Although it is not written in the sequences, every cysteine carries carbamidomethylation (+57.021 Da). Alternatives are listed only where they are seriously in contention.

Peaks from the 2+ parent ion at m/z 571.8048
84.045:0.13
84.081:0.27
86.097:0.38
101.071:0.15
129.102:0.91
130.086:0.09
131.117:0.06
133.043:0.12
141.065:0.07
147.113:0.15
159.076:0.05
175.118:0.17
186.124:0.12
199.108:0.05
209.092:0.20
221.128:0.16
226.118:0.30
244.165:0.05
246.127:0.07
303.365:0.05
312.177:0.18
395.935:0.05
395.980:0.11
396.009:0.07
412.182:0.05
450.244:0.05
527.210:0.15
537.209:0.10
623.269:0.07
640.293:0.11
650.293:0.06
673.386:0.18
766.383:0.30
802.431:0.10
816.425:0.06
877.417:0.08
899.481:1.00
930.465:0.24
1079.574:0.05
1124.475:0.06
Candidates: {"DKPENADLLK": "good, 90%"}
Precursor error: -2.5 ppm; Matched intensity: 58%; Bonds covered: 4 of 9; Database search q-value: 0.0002; Taxon: Schistosoma mansoni; Order not fixed by the main ion series: D1-K2, N5-L9
Explained peaks:
899.48  y8
129.10  y1-H2O
86.10  Imm-L/I
226.12  b2-H2O
84.08  Imm-K-NH3
673.39  y6
527.21  PENAD internal
147.11  y1
84.05  Imm-E-H2O
640.29  PENADL internal
802.43  y7
130.09  y1-NH3
412.18  PENA internal
450.24  y8++

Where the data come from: Sample source (organism): Schistosoma mansoni. Protease used: trypsin. The measurements were made on Q Exactive HF.